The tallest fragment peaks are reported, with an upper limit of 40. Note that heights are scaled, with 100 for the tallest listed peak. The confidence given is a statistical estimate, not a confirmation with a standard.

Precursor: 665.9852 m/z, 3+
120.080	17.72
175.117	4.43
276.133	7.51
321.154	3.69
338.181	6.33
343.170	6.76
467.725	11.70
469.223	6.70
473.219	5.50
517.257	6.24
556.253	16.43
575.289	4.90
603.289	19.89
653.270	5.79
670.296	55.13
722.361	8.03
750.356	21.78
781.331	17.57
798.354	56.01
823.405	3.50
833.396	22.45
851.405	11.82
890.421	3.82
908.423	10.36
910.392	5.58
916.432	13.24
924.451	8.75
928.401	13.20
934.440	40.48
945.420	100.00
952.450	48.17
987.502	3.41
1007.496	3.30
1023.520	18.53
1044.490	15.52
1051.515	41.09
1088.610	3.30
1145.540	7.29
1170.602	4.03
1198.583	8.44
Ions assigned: 175.117 (y1+ +R), 338.181 (y2+ +Y), 469.223 (y3+ +M), 556.253 (y4+ +S), 670.296 (y5+ +N), 798.354 (y6+ +Q), 945.420 (y7+ +F), 473.219 (y7++), 1044.490 (y8+ +V), 1145.540 (y9+ +T), 343.170 (b3+ +DAR), 603.289 (b5+ +PY), 750.356 (b6+ +F), 851.405 (b7+ +T), 952.450 (b8+ +T), 1051.515 (b9+ +V), 1198.583 (b10+ +F), 321.154 (y2-NH3+), 653.270 (y5-NH3+), 781.331 (y6-NH3+), 928.401 (y7-NH3+), 833.396 (b7-H2O+), 934.440 (b8-H2O+), 467.725 (b8-H2O++), 517.257 (b9-H2O++), 575.289 (a5+), 722.361 (a6+), 823.405 (a7+), 924.451 (a8+), 1023.520 (a9+), 276.133 (int. FQ), 120.080 (Imm-F)
Rank 1: DARPYFTTVFQNSMYR
Assignment confidence: very high, 99%
Other possibilities: none found
Mods: none
Formula: C90H130N24O26S
Calculated monoisotopic mass: 1994.9309 Da
Precursor error: +1.4 ppm
Matched intensity: 93%
Cleavages seen: 12 of 15
Stretches of unproven order: D1-R3, P4-Y5

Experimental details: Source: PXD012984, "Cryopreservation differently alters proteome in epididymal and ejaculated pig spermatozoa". Sample species: Sus scrofa domesticus. The peptides result from digestion with trypsin. Measurements were performed with TripleTOF 5600 as the instrument.